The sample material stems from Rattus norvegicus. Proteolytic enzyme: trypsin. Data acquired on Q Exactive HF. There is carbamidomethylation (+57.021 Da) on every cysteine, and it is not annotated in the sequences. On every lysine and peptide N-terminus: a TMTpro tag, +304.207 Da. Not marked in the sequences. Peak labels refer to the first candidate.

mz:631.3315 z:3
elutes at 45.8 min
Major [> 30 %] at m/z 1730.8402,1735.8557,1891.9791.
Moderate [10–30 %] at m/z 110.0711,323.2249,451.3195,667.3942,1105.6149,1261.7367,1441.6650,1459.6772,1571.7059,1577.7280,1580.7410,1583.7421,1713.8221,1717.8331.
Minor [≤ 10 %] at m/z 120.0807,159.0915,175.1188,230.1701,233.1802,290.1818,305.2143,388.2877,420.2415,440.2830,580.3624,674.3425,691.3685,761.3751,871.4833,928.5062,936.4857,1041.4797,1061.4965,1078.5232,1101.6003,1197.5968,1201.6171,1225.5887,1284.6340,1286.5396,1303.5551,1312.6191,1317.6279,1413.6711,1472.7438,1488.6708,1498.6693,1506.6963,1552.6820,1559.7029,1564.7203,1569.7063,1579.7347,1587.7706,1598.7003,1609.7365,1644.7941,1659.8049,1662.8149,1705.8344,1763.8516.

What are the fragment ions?
451.3195: y1 | 580.3624: y2 | 667.3942: y3 | 871.4833: y5 | 928.5062: y6 | 1201.6171: y8 | 1472.7438: y10 | 420.2415: b1 | 691.3685: b3 | 1078.5232: b7 | 1225.5887: b8 | 1312.6191: b9 | 1441.6650: b10 | 674.3425: b3-NH3 | 761.3751: b4-NH3 | 1061.4965: b7-NH3 | 1197.5968: a8 | 1284.6340: a9 | 1413.6711: a10 | 1891.9791: p | 120.0807: immonium F | 159.0915: immonium W | 305.2143: cleaved tag

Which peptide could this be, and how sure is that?
DRN[Deamidated]SWGGFSEK [near certain]

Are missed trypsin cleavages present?
1: after R2.

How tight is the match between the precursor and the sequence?
From the calculated m/z, 631.3313, an error of +0.3 ppm follows.